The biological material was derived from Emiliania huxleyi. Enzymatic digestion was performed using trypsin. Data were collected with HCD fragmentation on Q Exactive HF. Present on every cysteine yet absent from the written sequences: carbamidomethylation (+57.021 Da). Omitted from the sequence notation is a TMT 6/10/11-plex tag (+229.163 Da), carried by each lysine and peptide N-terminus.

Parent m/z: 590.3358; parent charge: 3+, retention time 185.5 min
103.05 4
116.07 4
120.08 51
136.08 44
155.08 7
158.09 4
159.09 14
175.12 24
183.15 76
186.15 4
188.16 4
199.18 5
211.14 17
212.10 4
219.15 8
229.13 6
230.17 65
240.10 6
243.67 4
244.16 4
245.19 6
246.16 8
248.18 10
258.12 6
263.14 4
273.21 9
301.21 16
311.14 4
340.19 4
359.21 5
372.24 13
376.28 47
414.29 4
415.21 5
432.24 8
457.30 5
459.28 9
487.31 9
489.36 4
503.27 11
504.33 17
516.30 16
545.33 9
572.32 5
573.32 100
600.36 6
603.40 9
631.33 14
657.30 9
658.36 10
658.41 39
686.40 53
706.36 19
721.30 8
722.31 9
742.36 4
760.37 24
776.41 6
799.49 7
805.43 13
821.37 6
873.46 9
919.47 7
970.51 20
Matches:
1. AASGGLLPIEQAWAR [0.99]
Molecular formula: C77[13C]4H130N21[15N]O22
Calculated monoisotopic mass: 1767.9835 Da
Backbone bonds with an ion: 14 of 14
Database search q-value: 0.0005
Protein: Uncharacterized protein (EMIHUDRAFT_98480, R1FPX8)
Taxon: Emiliania huxleyi
Observed mass: 1767.986 Da
Annotation: y1-NH3 (158.09), immonium W (159.09), y1 (175.12), y2-NH3 (229.13), tag ion (230.17), y2 (246.16), a1 (273.21), b1 (301.21), int. PIE (340.19), b2 (372.24), y3-NH3 (415.21), y3 (432.24), b3 (459.28), y4 (503.27), b4 (516.30), a5 (545.33), b5 (573.32), y5 (631.33), a6 (658.41), b6 (686.40), y6-H2O (742.36), y6 (760.37), b7 (799.49), y7 (873.46), y8 (970.51)